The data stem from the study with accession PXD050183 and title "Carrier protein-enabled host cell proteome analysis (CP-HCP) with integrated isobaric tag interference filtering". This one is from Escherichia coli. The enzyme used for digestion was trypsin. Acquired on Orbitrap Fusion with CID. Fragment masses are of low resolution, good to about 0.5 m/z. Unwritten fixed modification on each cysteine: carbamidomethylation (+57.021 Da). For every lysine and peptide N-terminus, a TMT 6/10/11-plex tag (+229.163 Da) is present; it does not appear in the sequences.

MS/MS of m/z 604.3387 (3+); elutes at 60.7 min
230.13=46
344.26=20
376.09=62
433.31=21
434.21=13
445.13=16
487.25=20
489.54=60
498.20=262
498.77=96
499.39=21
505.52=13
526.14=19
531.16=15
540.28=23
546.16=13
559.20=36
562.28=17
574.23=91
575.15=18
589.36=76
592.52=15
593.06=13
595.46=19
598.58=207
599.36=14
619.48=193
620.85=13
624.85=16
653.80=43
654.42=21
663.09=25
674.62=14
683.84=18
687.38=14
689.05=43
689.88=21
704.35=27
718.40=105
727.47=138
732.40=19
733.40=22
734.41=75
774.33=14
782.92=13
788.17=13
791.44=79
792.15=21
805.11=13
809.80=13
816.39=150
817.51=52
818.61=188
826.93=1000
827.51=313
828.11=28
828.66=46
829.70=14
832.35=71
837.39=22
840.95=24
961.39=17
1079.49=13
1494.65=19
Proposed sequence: unidentified